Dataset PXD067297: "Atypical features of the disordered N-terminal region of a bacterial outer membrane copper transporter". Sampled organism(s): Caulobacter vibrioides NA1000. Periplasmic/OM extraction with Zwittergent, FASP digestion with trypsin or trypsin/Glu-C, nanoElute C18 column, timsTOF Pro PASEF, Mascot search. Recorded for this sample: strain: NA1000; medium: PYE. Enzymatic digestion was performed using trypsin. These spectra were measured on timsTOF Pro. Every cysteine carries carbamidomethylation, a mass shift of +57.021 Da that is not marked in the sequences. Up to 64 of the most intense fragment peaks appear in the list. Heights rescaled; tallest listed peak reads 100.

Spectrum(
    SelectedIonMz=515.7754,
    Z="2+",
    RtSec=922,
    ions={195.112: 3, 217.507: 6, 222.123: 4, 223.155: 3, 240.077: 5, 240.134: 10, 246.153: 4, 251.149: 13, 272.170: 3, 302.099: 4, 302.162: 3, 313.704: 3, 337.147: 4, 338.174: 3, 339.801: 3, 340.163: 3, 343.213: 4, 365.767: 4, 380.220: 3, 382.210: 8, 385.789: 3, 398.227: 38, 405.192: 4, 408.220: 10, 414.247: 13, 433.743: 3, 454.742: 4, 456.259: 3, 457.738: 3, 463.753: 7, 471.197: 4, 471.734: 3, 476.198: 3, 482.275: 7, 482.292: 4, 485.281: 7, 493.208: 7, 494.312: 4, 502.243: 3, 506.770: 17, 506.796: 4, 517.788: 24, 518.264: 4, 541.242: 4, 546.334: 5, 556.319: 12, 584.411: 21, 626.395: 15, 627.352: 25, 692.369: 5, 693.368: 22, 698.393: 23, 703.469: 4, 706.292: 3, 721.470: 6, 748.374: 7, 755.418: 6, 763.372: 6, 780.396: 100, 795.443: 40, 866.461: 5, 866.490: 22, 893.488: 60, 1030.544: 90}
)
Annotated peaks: {"246.15": "y2", "693.37": "y6", "780.40": "y7", "893.49": "y8", "251.15": "b2", "763.37": "y7-NH3", "223.16": "a2", "506.77": "parent-H2O^2", "1030.54": "parent"}
Ranked matches:
  HLSTFAQAR 98%
Calculated mass: 1029.5356 Da; Precursor mass error: +0.6 ppm; Intensity explained: 42%; Backbone bonds with an ion: 4 of 8; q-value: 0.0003; Species: Caulobacter vibrioides; Measured neutral mass: 1029.536 Da